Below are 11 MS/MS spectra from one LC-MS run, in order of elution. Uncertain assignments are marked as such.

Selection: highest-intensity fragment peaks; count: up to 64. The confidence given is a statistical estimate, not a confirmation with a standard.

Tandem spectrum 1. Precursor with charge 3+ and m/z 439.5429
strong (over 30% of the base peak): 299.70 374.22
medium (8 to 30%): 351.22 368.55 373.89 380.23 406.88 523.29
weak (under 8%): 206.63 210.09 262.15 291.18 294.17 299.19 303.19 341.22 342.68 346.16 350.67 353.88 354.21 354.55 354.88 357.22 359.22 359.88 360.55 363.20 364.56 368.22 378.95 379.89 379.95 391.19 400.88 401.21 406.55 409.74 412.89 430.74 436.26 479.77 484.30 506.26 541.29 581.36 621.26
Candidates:
1. S(ph)AR(+6)HT(ph)PAR(+6)SR(+6) 85%
Backbone bonds with an ion: 1 of 9
Marked peaks:
m/z 299.70: y(5)++
m/z 406.88: p-H3PO4+++
m/z 341.22: y(6)-H3PO4++
m/z 409.74: y(7)-H3PO4++
m/z 291.18: y(5)-NH3++
m/z 621.26: b(5)-H3PO4
m/z 303.19: b(3)-H3PO4
m/z 581.36: y(5)-NH3
m/z 484.30: y(4)-NH3

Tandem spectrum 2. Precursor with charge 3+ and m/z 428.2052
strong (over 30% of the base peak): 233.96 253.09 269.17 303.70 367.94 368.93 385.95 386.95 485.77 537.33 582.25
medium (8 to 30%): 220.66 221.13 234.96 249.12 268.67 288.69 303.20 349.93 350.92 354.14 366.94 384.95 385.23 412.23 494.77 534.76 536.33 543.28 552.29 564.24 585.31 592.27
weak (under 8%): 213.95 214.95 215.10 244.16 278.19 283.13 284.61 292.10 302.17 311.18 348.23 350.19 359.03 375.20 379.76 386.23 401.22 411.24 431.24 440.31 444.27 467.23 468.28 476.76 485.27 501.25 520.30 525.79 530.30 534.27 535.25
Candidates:
1. VDGPR(+6)S(ph)PSYGR(+6) 45%
Marked peaks:
m/z 485.77: y(9)-H3PO4++
m/z 543.28: y(10)-H3PO4++
m/z 534.76: y(9)++
m/z 585.31: y(5)
m/z 592.27: y(10)++
m/z 401.22: y(3)
m/z 215.10: b(2)

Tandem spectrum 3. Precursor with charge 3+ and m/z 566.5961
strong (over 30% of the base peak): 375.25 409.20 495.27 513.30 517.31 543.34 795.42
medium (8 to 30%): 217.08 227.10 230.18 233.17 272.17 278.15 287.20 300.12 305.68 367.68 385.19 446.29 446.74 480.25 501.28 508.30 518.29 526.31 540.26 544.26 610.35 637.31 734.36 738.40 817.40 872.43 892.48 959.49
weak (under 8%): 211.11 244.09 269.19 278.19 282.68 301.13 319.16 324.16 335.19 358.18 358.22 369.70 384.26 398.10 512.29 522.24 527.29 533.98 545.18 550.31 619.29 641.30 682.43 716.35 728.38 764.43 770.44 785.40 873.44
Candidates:
1. GPK(+4)PEPPGS(ph)GS(ph)PAPPR(+6) 99%
Backbone bonds with an ion: 9 of 15
Marked peaks:
m/z 375.25: y(3)
m/z 513.30: b(5)
m/z 543.34: y(5)
m/z 272.17: y(5)++
m/z 287.20: b(3)
m/z 544.26: y(11)-H3PO4++
m/z 610.35: b(6)
m/z 446.29: y(4)
m/z 526.31: y(5)-NH3
m/z 305.68: b(6)++
m/z 278.19: y(2)
m/z 269.19: b(3)-H2O
m/z 335.19: y(7)-H3PO4++
m/z 324.16: int. PEP
m/z 384.26: b(4)
m/z 358.22: y(3)-NH3
m/z 764.43: b(8)

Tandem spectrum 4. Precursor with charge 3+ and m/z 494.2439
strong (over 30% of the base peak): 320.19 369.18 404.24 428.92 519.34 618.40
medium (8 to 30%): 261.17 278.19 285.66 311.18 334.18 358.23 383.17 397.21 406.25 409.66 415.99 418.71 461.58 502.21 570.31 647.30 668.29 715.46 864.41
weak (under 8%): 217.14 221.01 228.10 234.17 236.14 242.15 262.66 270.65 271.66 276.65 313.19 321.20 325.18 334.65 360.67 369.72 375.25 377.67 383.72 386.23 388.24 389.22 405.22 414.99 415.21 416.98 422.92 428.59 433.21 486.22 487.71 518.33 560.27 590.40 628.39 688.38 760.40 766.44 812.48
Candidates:
1. AR(+6)ST(ph)PS(ph)PVLQPR(+6) 85%
2. AR(+6)S(ph)TPS(ph)PVLQPR(+6) 10%
Backbone bonds with an ion: 8 of 11
Marked peaks for the first candidate:
m/z 519.34: y(4)
m/z 618.40: y(5)
m/z 404.24: b(4)-H3PO4
m/z 278.19: y(2)
m/z 406.25: y(3)
m/z 715.46: y(6)
m/z 668.29: b(6)-H3PO4
m/z 461.58: p-H3PO4+++
m/z 261.17: y(2)-NH3
m/z 383.17: b(7)-H3PO4++
m/z 502.21: b(4)
m/z 358.23: y(6)++
m/z 864.41: b(8)-H3PO4
m/z 389.22: y(3)-NH3
m/z 334.65: b(6)-H3PO4++
m/z 234.17: b(2)
m/z 321.20: b(3)
m/z 217.14: b(2)-NH3
m/z 388.24: y(3)-H2O
m/z 242.15: int. LQ

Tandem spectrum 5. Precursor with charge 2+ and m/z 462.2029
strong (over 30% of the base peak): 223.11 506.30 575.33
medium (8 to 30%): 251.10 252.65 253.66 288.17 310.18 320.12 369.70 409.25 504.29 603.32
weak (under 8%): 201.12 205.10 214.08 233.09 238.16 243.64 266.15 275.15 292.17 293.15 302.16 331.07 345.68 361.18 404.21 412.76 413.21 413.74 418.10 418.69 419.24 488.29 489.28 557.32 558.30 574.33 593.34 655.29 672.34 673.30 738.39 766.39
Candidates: none found

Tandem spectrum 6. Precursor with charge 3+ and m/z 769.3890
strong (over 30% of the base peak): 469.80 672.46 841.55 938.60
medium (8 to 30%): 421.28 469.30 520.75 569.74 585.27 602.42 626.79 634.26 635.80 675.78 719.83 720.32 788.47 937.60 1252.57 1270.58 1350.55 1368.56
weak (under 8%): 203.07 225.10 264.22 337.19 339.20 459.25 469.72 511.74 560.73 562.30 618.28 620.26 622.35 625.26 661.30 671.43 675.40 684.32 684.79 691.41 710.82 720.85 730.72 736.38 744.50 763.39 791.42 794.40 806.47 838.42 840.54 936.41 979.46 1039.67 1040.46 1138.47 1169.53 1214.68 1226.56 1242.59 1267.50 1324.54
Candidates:
1. K(+4)R(+6)ES(ph)ESESDETPPAAPQLIK(+4) 70%
2. K(+4)R(+6)ESES(ph)ESDETPPAAPQLIK(+4) 15%
Marked peaks for the first candidate:
m/z 469.80: y(9)++
m/z 938.60: y(9)
m/z 841.55: y(8)
m/z 1350.55: b(11)-H2O
m/z 421.28: y(8)++
m/z 602.42: y(5)
m/z 569.74: b(9)++
m/z 1270.58: b(11)-H3PO4
m/z 635.80: b(11)-H3PO4++
m/z 675.78: b(11)-H2O++
m/z 634.26: b(10)++
m/z 1368.56: b(11)
m/z 585.27: b(10)-H3PO4++
m/z 520.75: b(9)-H3PO4++
m/z 684.79: b(11)++
m/z 1169.53: b(10)-H3PO4
m/z 744.50: y(7)
m/z 1267.50: b(10)
m/z 936.41: b(7)
m/z 1138.47: b(9)
m/z 560.73: b(9)-H2O++
m/z 337.19: int. PPAA
m/z 684.32: b(12)-H3PO4++
m/z 838.42: b(7)-H3PO4
m/z 339.20: int. PQL
m/z 622.35: b(5)-H3PO4
m/z 562.30: int. PPAAPQ
m/z 264.22: y(2)
m/z 763.39: p-H2O+++
m/z 625.26: b(10)-H2O++
m/z 203.07: int. SD

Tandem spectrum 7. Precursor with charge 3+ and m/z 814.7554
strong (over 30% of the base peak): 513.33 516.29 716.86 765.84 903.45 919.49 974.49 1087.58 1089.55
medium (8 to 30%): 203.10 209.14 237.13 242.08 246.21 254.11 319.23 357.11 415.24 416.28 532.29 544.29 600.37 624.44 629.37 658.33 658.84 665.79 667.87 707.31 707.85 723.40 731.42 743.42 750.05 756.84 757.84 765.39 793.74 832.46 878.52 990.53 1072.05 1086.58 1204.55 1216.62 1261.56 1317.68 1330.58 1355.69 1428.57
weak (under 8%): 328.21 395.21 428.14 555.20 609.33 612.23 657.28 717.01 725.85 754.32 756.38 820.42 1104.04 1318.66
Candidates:
1. LK(+4)S(ph)PVLSNTTTEPASTMSPPPAK(+4) 99%
Backbone bonds with an ion: 13 of 22
Marked peaks:
m/z 1087.58: y(11)
m/z 513.33: y(5)
m/z 919.49: y(9)
m/z 544.29: y(11)++
m/z 600.37: y(6)
m/z 416.28: y(4)
m/z 990.53: y(10)
m/z 832.46: y(8)
m/z 1216.62: y(12)
m/z 624.44: b(6)-H3PO4
m/z 246.21: b(2)
m/z 1317.68: y(13)
m/z 1355.69: b(12)
m/z 319.23: y(3)
m/z 731.42: y(7)
m/z 609.33: b(5)
m/z 395.21: b(3)-H2O

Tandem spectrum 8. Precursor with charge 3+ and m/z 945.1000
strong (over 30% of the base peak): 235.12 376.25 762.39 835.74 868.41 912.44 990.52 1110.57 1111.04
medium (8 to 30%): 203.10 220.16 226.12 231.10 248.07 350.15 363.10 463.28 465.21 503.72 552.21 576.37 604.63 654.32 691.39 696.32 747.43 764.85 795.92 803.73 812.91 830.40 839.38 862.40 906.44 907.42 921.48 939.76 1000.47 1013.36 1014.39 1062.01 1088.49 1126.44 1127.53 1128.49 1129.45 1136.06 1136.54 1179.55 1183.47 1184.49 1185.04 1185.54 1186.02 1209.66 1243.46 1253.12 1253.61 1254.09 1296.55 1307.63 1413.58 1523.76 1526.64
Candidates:
1. TEPHDSDC(cam)SVDLGISK(+4)S(ph)TEDLSPQK(+4) 95%
Backbone bonds with an ion: 12 of 24
Marked peaks:
m/z 868.41: y(23)+++
m/z 376.25: y(3)
m/z 912.44: p-H3PO4+++
m/z 990.52: y(9)-H3PO4
m/z 1185.54: y(21)++ isotope
m/z 463.28: y(4)
m/z 576.37: y(5)
m/z 203.10: a(2)
m/z 1243.46: b(11)
m/z 231.10: b(2)
m/z 1127.53: y(20)++
m/z 1136.06: y(21)-H3PO4++
m/z 1186.02: b(21)++
m/z 1185.04: y(21)++
m/z 1088.49: y(9)
m/z 1307.63: y(11)
m/z 795.92: y(14)++
m/z 363.10: int. SDC(cam)
m/z 691.39: y(6)
m/z 1413.58: b(13)
m/z 921.48: y(8)
m/z 1209.66: y(11)-H3PO4
m/z 1526.64: b(14)
m/z 654.32: y(11)++
m/z 552.21: int. PHDSD
m/z 350.15: int. PHD
m/z 1129.45: b(20)++
m/z 465.21: b(4)
m/z 1253.12: y(23)-H3PO4++

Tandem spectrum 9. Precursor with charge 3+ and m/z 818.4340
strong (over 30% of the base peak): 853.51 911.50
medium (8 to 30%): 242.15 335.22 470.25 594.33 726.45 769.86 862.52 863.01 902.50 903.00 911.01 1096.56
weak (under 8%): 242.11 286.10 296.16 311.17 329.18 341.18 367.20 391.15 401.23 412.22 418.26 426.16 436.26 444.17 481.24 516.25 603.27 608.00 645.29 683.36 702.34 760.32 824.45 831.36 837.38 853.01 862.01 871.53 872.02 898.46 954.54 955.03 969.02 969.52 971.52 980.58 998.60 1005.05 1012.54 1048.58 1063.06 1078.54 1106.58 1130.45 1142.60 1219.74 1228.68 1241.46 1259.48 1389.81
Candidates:
1. GIASTSDPPTANIK(+4)PTPVVST(ph)PSK(+4) 90%
2. GIASTSDPPTANIK(+4)PTPVVS(ph)TPSK(+4) 5%
Backbone bonds with an ion: 12 of 23
Marked peaks for the first candidate:
m/z 911.50: y(17)++
m/z 1096.56: y(10)
m/z 335.22: y(3)
m/z 862.52: y(17)-H3PO4++
m/z 242.15: b(3)
m/z 903.00: y(17)-NH3++
m/z 902.50: y(17)-H2O++
m/z 594.33: int. PPTANI
m/z 898.46: y(8)
m/z 969.52: b(20)++
m/z 1228.68: y(11)
m/z 1012.54: y(19)++
m/z 329.18: b(4)
m/z 481.24: int. PPTAN
m/z 1063.06: y(20)++
m/z 1106.58: y(21)++
m/z 412.22: b(5)-H2O
m/z 969.02: y(18)++
m/z 702.34: y(6)
m/z 296.16: int. PPT
m/z 418.26: y(4)-H3PO4
m/z 603.27: y(5)
m/z 311.17: b(4)-H2O
m/z 391.15: int. STSD
m/z 1078.54: y(10)-H2O
m/z 367.20: int. PPTA

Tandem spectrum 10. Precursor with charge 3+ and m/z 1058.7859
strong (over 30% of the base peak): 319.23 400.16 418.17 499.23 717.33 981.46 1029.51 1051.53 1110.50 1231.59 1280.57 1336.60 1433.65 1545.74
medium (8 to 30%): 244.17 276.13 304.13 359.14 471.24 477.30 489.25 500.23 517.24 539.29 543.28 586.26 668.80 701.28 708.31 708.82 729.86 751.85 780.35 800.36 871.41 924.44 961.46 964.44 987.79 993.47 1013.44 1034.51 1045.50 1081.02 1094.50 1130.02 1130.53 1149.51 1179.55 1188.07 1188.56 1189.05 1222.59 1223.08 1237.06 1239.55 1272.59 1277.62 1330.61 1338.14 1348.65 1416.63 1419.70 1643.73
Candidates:
1. S(ph)SFNVSDVAR(+6)PEAAGS(ph)PPEEGGC(cam)TEGTPAK(+4) 65%
2. SS(ph)FNVSDVAR(+6)PEAAGS(ph)PPEEGGC(cam)TEGTPAK(+4) 35%
Marked peaks for the first candidate:
m/z 717.33: y(14)++
m/z 1231.59: y(25)-H3PO4++
m/z 1336.60: y(13)
m/z 319.23: y(3)
m/z 418.17: b(4)-H3PO4
m/z 1433.65: y(14)
m/z 981.46: y(10)
m/z 1051.53: b(10)-H3PO4
m/z 1280.57: y(25)++
m/z 1110.50: y(11)
m/z 964.44: y(10)-NH3
m/z 1188.56: y(24)-H3PO4++ isotope
m/z 517.24: b(5)-H3PO4
m/z 1419.70: b(14)-H3PO4
m/z 1081.02: y(22)-H3PO4++
m/z 304.13: b(3)-H3PO4
m/z 477.30: y(5)
m/z 924.44: y(9)
m/z 780.35: y(16)-H3PO4++
m/z 1179.55: y(23)++
m/z 1338.14: y(27)-H3PO4++
m/z 1643.73: b(16)-H3PO4
m/z 1045.50: y(21)-H3PO4++
m/z 1188.07: y(24)-H3PO4++
m/z 1348.65: b(13)-H3PO4
m/z 1130.02: y(22)++
m/z 1239.55: y(12)
m/z 1149.51: b(10)
m/z 1094.50: y(21)++
m/z 708.82: y(14)-NH3++
m/z 751.85: y(15)-H3PO4++
m/z 1277.62: b(12)-H3PO4
m/z 668.80: y(13)++
m/z 1416.63: y(14)-NH3
m/z 1237.06: y(24)++
m/z 1013.44: y(20)++

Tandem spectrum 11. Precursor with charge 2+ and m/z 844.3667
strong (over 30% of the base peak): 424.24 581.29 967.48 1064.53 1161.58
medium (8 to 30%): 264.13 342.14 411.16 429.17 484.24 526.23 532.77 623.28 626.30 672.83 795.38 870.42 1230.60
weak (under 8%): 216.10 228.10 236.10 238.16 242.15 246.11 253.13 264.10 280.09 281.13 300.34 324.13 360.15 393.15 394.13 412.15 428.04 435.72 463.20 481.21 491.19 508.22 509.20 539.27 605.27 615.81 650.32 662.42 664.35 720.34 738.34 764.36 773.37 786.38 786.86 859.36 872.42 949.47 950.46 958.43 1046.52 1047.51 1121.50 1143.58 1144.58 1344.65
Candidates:
1. SGTNS(ph)PPPPFSDWGR(+6) 99%
Backbone bonds with an ion: 11 of 14
Marked peaks:
m/z 1064.53: y(9)
m/z 967.48: y(8)
m/z 1161.58: y(10)
m/z 581.29: y(10)++
m/z 424.24: y(3)
m/z 870.42: y(7)
m/z 1230.60: y(11)-H3PO4
m/z 484.24: y(8)++
m/z 532.77: y(9)++
m/z 795.38: p-H3PO4++
m/z 429.17: b(5)-H3PO4
m/z 526.23: b(6)-H3PO4
m/z 672.83: y(12)-H3PO4++
m/z 342.14: b(4)-H2O
m/z 623.28: b(7)-H3PO4
m/z 626.30: y(5)
m/z 238.16: y(2)
m/z 539.27: y(4)
m/z 246.11: b(3)
m/z 360.15: b(4)
m/z 216.10: int. TN
m/z 615.81: y(11)-H3PO4++
m/z 228.10: b(3)-H2O
m/z 1046.52: y(9)-H2O
m/z 773.37: y(6)
m/z 720.34: b(8)-H3PO4
m/z 435.72: y(7)++
m/z 1344.65: y(12)-H3PO4
m/z 949.47: y(8)-H2O
m/z 1047.51: y(9)-NH3
m/z 950.46: y(8)-NH3

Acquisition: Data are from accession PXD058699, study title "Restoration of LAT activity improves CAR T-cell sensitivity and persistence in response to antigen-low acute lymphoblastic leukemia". The sample material stems from Homo sapiens. Recorded for this sample: strain: Jurkat (CD22BBz CAR clone) co-incubated with NALM6; material: cells; time: 15 min co-incubation; extract: phosphopeptides (TiO2 and Fe-NTA enrichment); fraction: high pH fraction 11. Proteins were digested with trypsin. Tandem mass spectra were obtained on Q Exactive HF-X by means of HCD fragmentation.